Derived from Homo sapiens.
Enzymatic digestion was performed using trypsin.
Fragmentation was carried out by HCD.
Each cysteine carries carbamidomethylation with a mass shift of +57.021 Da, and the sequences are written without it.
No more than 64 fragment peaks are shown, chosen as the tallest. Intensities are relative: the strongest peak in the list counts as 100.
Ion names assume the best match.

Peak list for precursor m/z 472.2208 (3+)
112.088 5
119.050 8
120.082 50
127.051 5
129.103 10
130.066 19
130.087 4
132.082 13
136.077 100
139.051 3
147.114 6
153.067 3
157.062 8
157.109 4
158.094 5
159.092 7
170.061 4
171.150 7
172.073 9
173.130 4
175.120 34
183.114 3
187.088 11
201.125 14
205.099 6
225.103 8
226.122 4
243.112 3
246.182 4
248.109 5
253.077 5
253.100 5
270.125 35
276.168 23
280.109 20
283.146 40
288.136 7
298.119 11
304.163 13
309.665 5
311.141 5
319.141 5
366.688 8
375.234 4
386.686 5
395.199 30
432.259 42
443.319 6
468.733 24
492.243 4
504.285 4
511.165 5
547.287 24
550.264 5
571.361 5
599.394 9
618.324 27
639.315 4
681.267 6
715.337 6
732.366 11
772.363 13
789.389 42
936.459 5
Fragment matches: 175.12 y1, 304.16 y2, 432.26 y3, 547.29 y4, 618.32 y5, 309.67 y5 2+, 732.37 y6, 366.69 y6 2+, 789.39 y7, 395.20 y7 2+, 936.46 y8, 468.73 y8 2+, 550.26 y9 2+, 157.11 y1-H2O, 158.09 y1-NH3, 715.34 y6-NH3, 772.36 y7-NH3, 386.69 y7-NH3 2+, 298.12 b2-H2O, 288.14 a2, 172.07 GN internal, 205.10 FG internal, 243.11 GNA internal, 283.15 YF-CO internal, 311.14 YF internal, 319.14 FGN internal, 112.09 imm(R-NH3), 120.08 imm(F), 136.08 imm(Y), 159.09 imm(W)
ID: EWYFGNADKER (0.99)
Modified residues: none
Formula: C64H87N17O20
Calculated monoisotopic mass: 1413.6313 Da
Mass error: +6.5 ppm
Bond coverage: 9 of 10
From protein: DnaJ homolog subfamily C member 13 (DNAJC13, O75165)
Protein positions: 975-985
Taxon: Homo sapiens
Precursor neutral mass: 1413.641 Da
Order taken from the database: E1-W2